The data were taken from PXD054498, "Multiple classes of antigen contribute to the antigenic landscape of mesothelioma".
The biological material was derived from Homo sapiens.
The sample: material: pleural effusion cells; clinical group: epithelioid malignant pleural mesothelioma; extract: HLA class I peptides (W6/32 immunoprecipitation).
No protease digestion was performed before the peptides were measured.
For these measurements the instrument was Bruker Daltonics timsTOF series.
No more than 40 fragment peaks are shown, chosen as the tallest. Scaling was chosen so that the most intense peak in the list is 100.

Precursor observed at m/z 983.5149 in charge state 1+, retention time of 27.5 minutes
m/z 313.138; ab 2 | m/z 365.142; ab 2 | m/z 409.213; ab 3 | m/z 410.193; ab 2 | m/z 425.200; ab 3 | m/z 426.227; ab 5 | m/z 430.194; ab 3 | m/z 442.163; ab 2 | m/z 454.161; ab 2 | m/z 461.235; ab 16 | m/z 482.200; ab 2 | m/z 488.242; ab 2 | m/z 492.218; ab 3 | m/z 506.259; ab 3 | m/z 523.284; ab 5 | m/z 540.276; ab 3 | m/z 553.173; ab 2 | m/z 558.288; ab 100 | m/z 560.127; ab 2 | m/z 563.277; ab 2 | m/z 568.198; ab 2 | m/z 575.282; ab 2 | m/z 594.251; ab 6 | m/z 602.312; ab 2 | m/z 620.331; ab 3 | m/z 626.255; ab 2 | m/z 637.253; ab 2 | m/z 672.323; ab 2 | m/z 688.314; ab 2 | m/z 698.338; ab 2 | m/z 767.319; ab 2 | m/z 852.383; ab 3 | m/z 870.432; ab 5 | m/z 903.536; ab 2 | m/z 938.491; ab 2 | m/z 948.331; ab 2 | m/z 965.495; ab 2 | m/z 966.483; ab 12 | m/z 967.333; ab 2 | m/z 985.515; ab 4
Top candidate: IPTNPPPTF (confidence 99%)
Modifications: none; Molecular formula: C47H70N10O13; Backbone bonds with an ion: 5 of 8; Observed mass: 982.508 Da; Stretches of unproven order: P2-T3, P7-F9
Assignments:
m/z 313.138; ab 2; annotation unassigned | m/z 365.142; ab 2; annotation unassigned | m/z 409.213; ab 3; annotation b(4)-NH3 | m/z 410.193; ab 2; annotation int(PTNP) | m/z 425.200; ab 3; annotation unassigned | m/z 426.227; ab 5; annotation b(4) | m/z 430.194; ab 3; annotation unassigned | m/z 442.163; ab 2; annotation unassigned | m/z 454.161; ab 2; annotation unassigned | m/z 461.235; ab 16; annotation y(4) | m/z 482.200; ab 2; annotation unassigned | m/z 488.242; ab 2; annotation unassigned | m/z 492.218; ab 3; annotation unassigned | m/z 506.259; ab 3; annotation b(5)-NH3 | m/z 523.284; ab 5; annotation b(5) | m/z 540.276; ab 3; annotation y(5)-H2O | m/z 553.173; ab 2; annotation unassigned | m/z 558.288; ab 100; annotation y(5) | m/z 560.127; ab 2; annotation unassigned | m/z 563.277; ab 2; annotation unassigned | m/z 568.198; ab 2; annotation unassigned | m/z 575.282; ab 2; annotation unassigned | m/z 594.251; ab 6; annotation unassigned | m/z 602.312; ab 2; annotation b(6)-H2O | m/z 620.331; ab 3; annotation b(6) | m/z 626.255; ab 2; annotation unassigned | m/z 637.253; ab 2; annotation unassigned | m/z 672.323; ab 2; annotation y(6) | m/z 688.314; ab 2; annotation unassigned | m/z 698.338; ab 2; annotation unassigned | m/z 767.319; ab 2; annotation unassigned | m/z 852.383; ab 3; annotation unassigned | m/z 870.432; ab 5; annotation y(8) | m/z 903.536; ab 2; annotation unassigned | m/z 938.491; ab 2; annotation unassigned | m/z 948.331; ab 2; annotation unassigned | m/z 965.495; ab 2; annotation prec-H2O | m/z 966.483; ab 12; annotation prec-NH3 | m/z 967.333; ab 2; annotation unassigned | m/z 985.515; ab 4; annotation unassigned